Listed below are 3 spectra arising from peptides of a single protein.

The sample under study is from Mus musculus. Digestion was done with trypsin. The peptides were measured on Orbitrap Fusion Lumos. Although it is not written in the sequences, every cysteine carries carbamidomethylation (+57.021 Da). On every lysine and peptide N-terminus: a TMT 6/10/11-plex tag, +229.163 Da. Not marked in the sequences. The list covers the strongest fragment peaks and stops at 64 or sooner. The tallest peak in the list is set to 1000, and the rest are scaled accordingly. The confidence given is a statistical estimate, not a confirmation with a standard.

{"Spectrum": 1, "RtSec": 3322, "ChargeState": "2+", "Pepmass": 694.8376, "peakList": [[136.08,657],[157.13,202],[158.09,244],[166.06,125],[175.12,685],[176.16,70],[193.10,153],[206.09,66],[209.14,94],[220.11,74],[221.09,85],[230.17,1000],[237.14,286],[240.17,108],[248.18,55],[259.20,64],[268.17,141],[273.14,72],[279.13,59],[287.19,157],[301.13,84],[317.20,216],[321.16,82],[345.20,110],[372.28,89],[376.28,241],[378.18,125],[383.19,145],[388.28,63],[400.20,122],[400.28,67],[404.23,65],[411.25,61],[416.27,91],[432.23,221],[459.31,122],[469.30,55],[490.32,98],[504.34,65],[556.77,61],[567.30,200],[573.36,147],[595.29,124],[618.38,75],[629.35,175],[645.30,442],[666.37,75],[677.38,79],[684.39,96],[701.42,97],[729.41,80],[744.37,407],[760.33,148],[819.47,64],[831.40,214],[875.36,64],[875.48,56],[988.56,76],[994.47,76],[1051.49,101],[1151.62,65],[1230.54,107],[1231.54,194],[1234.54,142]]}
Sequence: GLNDDSYGYR [99%]
Assignments:
imm. Y 136.08
y1-NH3 158.09
y1 175.12
intact tag 230.17
a1 259.20
b1 287.19
y2-NH3 321.16
a2 372.28
y3-NH3 378.18
b2 400.28
b4 629.35
y5 645.30
b5 744.37
y6 760.33
b6 831.40
y7 875.36
b7 994.47
b8 1051.49

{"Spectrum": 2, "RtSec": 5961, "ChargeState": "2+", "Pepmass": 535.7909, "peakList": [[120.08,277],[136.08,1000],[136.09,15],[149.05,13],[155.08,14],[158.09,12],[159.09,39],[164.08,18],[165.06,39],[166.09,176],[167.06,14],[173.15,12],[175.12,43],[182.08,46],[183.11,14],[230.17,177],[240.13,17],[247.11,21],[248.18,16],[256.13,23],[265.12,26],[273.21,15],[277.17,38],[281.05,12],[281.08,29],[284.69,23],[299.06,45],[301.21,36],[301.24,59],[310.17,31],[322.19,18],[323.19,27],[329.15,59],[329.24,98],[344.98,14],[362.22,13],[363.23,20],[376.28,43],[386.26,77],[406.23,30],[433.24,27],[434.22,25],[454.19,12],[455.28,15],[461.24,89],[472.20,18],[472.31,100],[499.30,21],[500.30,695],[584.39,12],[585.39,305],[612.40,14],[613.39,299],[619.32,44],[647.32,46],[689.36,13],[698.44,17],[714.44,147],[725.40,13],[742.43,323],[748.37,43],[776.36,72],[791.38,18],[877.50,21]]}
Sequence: VGNIEYF [98%]
Assignments:
imm. F 120.08
imm. Y 136.08
y1 166.09
intact tag 230.17
a1 301.24
y2 329.15
b1 329.24
b2 386.26
a3 472.31
b3 500.30
a4 585.39
b4 613.39
a5 714.44
b5-NH3 725.40
b5 742.43

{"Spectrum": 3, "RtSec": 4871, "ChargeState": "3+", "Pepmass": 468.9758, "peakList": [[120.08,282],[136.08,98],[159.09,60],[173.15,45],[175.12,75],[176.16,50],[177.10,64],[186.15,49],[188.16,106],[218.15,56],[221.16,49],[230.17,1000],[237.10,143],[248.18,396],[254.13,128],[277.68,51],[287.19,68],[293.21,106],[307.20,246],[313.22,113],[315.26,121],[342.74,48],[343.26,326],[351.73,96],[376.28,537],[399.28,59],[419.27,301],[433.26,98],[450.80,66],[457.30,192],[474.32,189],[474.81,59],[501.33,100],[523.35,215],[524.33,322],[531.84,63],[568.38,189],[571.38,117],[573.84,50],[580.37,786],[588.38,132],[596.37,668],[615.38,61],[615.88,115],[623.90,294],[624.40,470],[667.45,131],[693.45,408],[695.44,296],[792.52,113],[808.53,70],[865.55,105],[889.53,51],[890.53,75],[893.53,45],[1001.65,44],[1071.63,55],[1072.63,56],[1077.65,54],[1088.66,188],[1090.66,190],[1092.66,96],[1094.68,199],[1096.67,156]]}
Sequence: LNRVLGFK [99%]
Assignments:
imm. F 120.08
intact tag 230.17
b3++ 307.20
a1 315.26
b1 343.26
y1 376.28
b2 457.30
y6++ 474.81
y2 523.35
y7++ 531.84
y3 580.37
b3-NH3 596.37
y4 693.45
b4-NH3 695.44
y5 792.52
b5-NH3 808.53
b6-NH3 865.55

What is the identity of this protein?
Sodium/potassium-transporting ATPase subunit beta-1 (Atp1b1, P14094).

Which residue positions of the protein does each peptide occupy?
GLNDDSYGYR (161-170), LNRVLGFK (180-187), VGNIEYF (225-231).

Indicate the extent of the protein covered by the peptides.
25 of 304 amino acid residues (8%).